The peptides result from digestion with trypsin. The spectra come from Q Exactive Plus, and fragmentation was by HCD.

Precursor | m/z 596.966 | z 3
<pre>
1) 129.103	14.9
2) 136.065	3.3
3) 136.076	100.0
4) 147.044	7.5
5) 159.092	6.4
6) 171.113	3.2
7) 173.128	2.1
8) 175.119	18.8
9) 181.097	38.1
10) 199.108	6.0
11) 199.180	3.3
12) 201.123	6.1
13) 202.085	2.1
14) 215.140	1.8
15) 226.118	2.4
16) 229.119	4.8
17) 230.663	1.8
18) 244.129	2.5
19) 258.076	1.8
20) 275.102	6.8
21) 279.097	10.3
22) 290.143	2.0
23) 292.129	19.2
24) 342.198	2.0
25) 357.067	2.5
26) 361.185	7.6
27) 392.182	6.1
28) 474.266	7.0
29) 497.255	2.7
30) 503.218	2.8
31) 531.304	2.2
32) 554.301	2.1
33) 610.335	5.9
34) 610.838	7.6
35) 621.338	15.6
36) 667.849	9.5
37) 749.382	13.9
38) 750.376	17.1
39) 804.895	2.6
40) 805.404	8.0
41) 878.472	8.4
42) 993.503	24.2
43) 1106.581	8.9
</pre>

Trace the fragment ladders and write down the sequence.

Precursor m/z = 596.966, charge = 3+, neutral mass = 1787.876 Da.

y-ion series, C-terminus onward, starting at 19.018 (water plus a proton):
y1 175.119: +156.101 = R
y2 290.143: +115.024 = D
y3 361.185: +71.042 = A
y4 474.266: +113.081 = L/I
y5 621.338: +147.072 = F
y6 750.376: +129.038 = E
y7 878.472: +128.096 = K
y8 993.503: +115.031 = D
y9 1106.581: +113.078 = L/I
Remainder from the last y ion to MH+: 682.30 = an open gap

From these steps alone: [682.30]LDKEFLADR. Mass does not tell L from I, so L stands for either.

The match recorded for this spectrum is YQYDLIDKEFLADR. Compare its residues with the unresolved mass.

682.30 Da is YQYDL, whose residues add up to 682.296.
Peptide mass: 1787.873 Da (calculated).

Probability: 0.99
Fragment annotation:
175.12: y1
290.14: y2
361.19: y3
181.10: y3++
474.27: y4
621.34: y5
750.38: y6
878.47: y7
993.50: y8
497.26: y8++
1106.58: y9
610.34: y10++
667.85: y11++
749.38: y12++
292.13: b2
804.90: y13-NH3++
275.10: b2-NH3
201.12: internal-DL-CO
229.12: internal-DL
244.13: internal-DK
279.10: internal-YD
392.18: internal-YDL
136.08: imm(Y)
610.84: y10++ isotope